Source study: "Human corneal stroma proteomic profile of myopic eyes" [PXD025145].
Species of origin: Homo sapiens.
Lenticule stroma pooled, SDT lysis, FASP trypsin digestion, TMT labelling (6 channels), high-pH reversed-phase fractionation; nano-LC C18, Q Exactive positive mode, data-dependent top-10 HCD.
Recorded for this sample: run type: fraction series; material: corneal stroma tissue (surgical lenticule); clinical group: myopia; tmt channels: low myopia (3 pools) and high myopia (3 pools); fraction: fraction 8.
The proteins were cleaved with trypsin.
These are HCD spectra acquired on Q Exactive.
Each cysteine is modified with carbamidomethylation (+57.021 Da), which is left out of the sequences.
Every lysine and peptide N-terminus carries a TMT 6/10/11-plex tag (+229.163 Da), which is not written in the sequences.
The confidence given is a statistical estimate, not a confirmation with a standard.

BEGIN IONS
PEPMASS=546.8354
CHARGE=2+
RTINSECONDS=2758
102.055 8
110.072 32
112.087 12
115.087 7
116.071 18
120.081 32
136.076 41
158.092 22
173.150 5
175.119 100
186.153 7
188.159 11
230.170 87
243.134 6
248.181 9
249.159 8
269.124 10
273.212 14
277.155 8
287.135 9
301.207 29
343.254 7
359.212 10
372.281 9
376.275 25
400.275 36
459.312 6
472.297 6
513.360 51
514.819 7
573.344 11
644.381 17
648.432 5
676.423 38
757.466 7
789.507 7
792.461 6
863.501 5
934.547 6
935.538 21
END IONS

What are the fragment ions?
* 175.119 = y1
* 792.461 = y6
* 301.207 = b1
* 400.275 = b2
* 513.360 = b3
* 676.423 = b4
* 789.507 = b5
* 158.092 = y1-NH3
* 287.135 = y2-NH3
* 273.212 = a1
* 372.281 = a2
* 648.432 = a4
* 243.134 = LE internal
* 249.159 = LY-CO internal
* 277.155 = LY internal
* 102.055 = imm(E)
* 112.087 = imm(R-NH3)
* 136.076 = imm(Y)
* 230.170 = whole tag

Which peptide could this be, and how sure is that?
AVLYLER
Confidence: 0.99

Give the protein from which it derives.
Complement component C8 gamma chain (C8G, P07360), residues 136 to 142.

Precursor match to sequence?
The error is +1.9 ppm relative to the theoretical m/z of 546.8344.

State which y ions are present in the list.
y1 and y6.